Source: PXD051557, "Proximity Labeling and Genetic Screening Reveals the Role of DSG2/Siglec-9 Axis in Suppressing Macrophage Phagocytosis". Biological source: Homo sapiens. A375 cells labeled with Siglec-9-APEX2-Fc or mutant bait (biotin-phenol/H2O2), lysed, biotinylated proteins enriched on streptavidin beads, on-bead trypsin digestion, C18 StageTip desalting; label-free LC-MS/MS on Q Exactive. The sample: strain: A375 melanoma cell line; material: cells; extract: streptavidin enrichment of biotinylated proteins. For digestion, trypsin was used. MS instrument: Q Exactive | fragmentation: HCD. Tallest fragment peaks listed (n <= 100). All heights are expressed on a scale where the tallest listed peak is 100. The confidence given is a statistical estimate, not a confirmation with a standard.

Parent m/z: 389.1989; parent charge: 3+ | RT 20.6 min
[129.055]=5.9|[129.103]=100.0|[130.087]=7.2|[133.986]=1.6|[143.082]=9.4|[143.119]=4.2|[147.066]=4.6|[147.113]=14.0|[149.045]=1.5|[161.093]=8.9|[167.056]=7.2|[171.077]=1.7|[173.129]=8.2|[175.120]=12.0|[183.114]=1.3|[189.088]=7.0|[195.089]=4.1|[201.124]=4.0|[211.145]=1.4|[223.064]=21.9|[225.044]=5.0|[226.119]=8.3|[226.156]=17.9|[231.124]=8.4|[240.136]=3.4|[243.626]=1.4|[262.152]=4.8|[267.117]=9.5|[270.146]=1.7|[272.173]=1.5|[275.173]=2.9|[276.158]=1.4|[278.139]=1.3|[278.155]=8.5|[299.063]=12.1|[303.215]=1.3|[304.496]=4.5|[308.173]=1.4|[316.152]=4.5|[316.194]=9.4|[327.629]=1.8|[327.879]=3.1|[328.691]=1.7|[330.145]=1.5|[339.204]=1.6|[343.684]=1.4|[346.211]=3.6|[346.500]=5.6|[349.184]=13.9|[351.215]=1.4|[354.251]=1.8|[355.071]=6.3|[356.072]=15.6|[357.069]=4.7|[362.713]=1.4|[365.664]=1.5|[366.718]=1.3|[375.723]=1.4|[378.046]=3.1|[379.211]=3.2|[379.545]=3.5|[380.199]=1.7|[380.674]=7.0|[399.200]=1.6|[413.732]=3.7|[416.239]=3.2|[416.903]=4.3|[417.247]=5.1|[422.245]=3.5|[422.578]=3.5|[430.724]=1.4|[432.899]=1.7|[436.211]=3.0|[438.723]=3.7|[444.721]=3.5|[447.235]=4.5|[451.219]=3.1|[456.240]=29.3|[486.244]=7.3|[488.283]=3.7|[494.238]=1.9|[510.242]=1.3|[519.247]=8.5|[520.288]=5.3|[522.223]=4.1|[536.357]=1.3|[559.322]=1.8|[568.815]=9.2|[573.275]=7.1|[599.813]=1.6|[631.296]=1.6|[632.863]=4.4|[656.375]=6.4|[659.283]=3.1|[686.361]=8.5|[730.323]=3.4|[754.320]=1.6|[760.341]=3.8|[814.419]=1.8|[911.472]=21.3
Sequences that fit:
* KHGLAHDEMK, 90%
Modifications: none
Chemical formula: C49H80N16O15S
Theoretical neutral mass: 1164.5710 Da
Share of listed intensity explained: 28%
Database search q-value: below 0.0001
Taxon: Homo sapiens
Stretches of unproven order: H2-L4
Fragment matches:
* 129.103 = y1-H2O
* 130.087 = y1-NH3
* 147.113 = y1
* 278.155 = y2
* 330.145 = y5++
* 346.500 = y9+++
* 365.664 = y6++
* 380.199 = b7++
* 436.211 = b8-NH3++
* 444.721 = b8++
* 510.242 = b9++
* 519.247 = y9++
* 522.223 = y4
* 659.283 = y5
* 730.323 = y6